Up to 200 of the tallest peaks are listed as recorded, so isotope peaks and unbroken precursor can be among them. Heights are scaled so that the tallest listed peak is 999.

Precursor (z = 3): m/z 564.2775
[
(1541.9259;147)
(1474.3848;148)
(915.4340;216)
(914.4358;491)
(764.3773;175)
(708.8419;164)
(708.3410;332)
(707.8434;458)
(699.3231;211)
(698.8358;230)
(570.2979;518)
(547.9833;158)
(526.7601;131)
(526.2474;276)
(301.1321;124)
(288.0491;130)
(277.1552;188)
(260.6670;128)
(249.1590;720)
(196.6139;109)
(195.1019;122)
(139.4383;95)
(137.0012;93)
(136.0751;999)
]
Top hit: YLVTYHSQEPSNPR
Chance of being right: 0.90
PTMs: none
Chemical formula: C75H111N21O24
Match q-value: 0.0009
Assigned peaks:
136.0751,imm Y
249.1590,a(2)
277.1552,b(2)
301.1321,internal-YH
526.2474,y(9) 2+
570.2979,y(5)
698.8358,y(12)-H2O 2+
699.3231,y(12)-NH3 2+
707.8434,y(12) 2+
708.3410,y(12) 2+ iso1
708.8419,y(12) 2+ iso2
764.3773,y(13) 2+
914.4358,y(8)
915.4340,y(8) iso1

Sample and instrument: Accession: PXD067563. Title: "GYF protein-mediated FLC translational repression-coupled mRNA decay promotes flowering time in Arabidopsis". Species: Arabidopsis thaliana. The sample: material: seedlings; time: 1 week old; genotype: wild type; treatment: GFP-Trap pull-down; extract: GFP-Trap immunoprecipitate, on-bead digest. The digesting enzyme was trypsin. Mass spectrometer Orbitrap Eclipse, fragmentation HCD.